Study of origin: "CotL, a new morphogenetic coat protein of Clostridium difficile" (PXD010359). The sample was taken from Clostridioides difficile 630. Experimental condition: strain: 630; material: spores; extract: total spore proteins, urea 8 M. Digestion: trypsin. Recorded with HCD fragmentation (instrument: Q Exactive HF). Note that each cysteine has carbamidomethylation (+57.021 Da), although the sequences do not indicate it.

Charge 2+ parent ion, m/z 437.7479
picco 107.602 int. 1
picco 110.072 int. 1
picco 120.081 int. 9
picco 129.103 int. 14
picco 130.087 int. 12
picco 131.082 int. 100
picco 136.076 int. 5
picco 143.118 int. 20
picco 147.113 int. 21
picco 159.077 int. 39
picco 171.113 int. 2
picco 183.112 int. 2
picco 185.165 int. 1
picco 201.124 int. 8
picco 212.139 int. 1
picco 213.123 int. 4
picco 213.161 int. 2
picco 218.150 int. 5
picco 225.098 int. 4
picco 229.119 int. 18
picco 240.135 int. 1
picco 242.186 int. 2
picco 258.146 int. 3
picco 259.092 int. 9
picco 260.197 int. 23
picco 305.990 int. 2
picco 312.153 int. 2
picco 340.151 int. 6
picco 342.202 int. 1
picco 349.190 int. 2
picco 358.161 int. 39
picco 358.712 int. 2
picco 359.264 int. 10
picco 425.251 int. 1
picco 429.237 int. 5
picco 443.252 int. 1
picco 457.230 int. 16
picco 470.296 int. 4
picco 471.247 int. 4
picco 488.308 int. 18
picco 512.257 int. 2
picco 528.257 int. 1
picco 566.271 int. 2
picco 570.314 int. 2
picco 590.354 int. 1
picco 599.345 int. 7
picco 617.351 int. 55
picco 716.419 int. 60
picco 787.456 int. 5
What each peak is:
m/z 129.103: y1-H2O
m/z 130.087: y1-NH3
m/z 131.082: a2
m/z 143.118: internal AV-CO
m/z 147.113: y1
m/z 159.077: b2
m/z 171.113: internal AV
m/z 185.165: internal VI-CO
m/z 201.124: internal VE-CO
m/z 213.161: internal VI
m/z 229.119: internal VE
m/z 240.135: b3-H2O
m/z 242.186: y2-H2O
m/z 258.146: b3
m/z 259.092: internal EE
m/z 260.197: y2
m/z 340.151: internal VEE-H2O
m/z 342.202: internal EVI
m/z 358.161: internal VEE
m/z 358.712: y6²⁺
m/z 359.264: y3
m/z 429.237: prec-NH3²⁺
m/z 457.230: internal VEEV
m/z 470.296: y4-H2O
m/z 471.247: internal EEVI
m/z 488.308: y4
m/z 599.345: y5-H2O
m/z 617.351: y5
m/z 716.419: y6
m/z 787.456: y7
Likeliest peptide: SAVEEVIK
Confidence: near certain
Also possible: none in contention
Mods: none
Calculated mass: 873.4807 Da
Precursor mass error: +0.6 ppm
Intensity explained: 91%
Precursor neutral mass: 873.481 Da